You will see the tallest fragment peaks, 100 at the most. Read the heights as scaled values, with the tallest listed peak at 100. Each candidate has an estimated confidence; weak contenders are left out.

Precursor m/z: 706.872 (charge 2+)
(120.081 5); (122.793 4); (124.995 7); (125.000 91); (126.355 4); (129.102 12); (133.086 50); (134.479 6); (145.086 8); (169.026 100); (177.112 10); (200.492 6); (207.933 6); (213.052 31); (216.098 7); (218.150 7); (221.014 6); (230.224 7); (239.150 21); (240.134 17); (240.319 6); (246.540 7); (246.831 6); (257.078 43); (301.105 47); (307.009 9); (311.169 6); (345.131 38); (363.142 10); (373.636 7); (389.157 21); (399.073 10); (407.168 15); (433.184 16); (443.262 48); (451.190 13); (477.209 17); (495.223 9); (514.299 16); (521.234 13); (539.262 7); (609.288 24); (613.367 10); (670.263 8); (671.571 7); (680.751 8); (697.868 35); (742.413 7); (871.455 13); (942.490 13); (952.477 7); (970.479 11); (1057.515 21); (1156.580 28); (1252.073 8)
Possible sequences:
  QKVDAEEVAPQAK	99%
Mods: none
Intensity explained: 27%
Backbone bonds with an ion: 9 of 12
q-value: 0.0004
Neutral mass: 1411.729 Da
Order taken from the database: Q1-K2, P10-Q11, A12-K13
Marked peaks:
y1-H2O 129.102
y2 218.150
b2-H2O 239.150
b2-NH3 240.134
y4 443.262
y5 514.299
y6 613.367
precursor-H2O^2+ 697.868
y7 742.413
y8 871.455
y9 942.490
b9-H2O 952.477
b9 970.479
y10 1057.515
y11 1156.580

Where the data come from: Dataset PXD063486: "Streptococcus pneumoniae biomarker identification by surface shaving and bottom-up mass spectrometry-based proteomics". The sample material stems from Streptococcus pneumoniae. The sample: strain: CCUG 17113; material: intact cells (surface-shaved peptides); medium: Columbia agar with 5% horse blood; time: 18 h (stationary phase); extract: trypsin surface shaving; method: Orbitrap Fusion Lumos, DDA. The peptides come from proteins digested with trypsin.